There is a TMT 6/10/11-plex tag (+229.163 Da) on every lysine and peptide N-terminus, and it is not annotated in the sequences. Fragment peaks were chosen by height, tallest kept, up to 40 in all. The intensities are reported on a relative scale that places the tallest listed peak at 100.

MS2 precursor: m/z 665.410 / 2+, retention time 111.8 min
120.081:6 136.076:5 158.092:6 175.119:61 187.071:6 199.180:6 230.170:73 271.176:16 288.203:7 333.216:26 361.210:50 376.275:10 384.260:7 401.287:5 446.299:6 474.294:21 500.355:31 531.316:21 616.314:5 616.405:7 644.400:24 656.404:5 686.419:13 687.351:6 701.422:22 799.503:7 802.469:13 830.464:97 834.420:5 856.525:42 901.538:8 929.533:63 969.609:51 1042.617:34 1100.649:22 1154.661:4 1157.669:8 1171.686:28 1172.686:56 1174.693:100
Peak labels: 158.092 y1-NH3, 175.119 y1, 187.071 int. GE, 230.170 whole tag, 271.176 y2-NH3, 288.203 y2, 333.216 a1, 361.210 b1, 384.260 y3-NH3, 401.287 y3, 446.299 a2, 474.294 b2, 500.355 y4, 531.316 b3, 616.405 a4, 644.400 b4, 656.404 parent-H2O 2+, 686.419 y6, 701.422 b5, 799.503 y7, 802.469 a6, 830.464 b6, 856.525 y8, 901.538 a7, 929.533 b7, 969.609 y9, 1042.617 b8
Best match: MLGLGEVLIR
Estimated confidence: very strong
Could also be: n/a
Calculated monoisotopic mass: 1328.8053 Da; Share of listed intensity explained: 73%; Backbone bonds with an ion: 9 of 9; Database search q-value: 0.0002; Protein: Hemolectin (Hml, Q9U5D0); Position in protein: 949-958; Measured neutral mass: 1328.805 Da; Stretches of unproven order: none

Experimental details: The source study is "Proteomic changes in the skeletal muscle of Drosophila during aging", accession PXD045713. The sample originates from Drosophila melanogaster. The study asks how the skeletal muscle proteome of Drosophila changes with age, as part of work on the ubiquitin-conjugating enzyme UBE2D/eff in proteostasis. Thoraces from young (1-week) and old (8-week) male w1118 flies (5 biological replicates each) were TMT-labelled, pooled and fractionated, so every run holds all samples. Experimental condition: run type: fraction series; strain: w1118; material: thorax (skeletal muscle), male; mixed conditions: age 1 week and 8 weeks; fraction: 13. Protease for the digest: trypsin. Fragmentation by HCD; spectra measured on Orbitrap Fusion.